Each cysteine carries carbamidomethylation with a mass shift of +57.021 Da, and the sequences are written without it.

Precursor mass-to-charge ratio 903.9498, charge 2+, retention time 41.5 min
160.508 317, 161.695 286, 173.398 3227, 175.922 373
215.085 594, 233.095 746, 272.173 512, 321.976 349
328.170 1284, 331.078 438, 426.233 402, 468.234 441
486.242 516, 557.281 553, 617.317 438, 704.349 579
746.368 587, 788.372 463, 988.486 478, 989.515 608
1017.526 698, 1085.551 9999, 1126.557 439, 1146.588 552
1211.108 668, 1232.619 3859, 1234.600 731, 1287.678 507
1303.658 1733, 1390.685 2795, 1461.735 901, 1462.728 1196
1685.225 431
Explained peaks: y5 (617.317), y6 +E (746.368), y8 +LE (988.486), y9 +P (1085.551), y10 +F (1232.619), y11 +A (1303.658), y12 +S (1390.685), y13 +A (1461.735), b2 +MT (233.095), b2-H2O (215.085), b3-H2O (328.170), b5-H2O (486.242), b6-H2O (557.281), b7-H2O (704.349), y13 iso1 (1462.728)
Peptide call: MTLASAFPLEEELRAE
Conf.: confident, 99%
Lower-ranked matches: n/a
Modifications: none; Calculated mass: 1805.8870 Da; Precursor mass error: -1.1 ppm; Species: Ferrimicrobium acidiphilum; Termini: one end was not made by the enzyme; Stretches of unproven order: M1-T2, L9-E10, E12-E16

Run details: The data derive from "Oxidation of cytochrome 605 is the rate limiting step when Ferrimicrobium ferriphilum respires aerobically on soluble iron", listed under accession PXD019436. The biological source of the sample is Ferrimicrobium acidiphilum DSM 19497. Conditions of this sample: run type: fraction series; strain: DSM 19497; material: cells; fraction: basic reverse phase fraction 09. Proteolysis: trypsin. MS2 spectra: HCD, acquired on Orbitrap Fusion.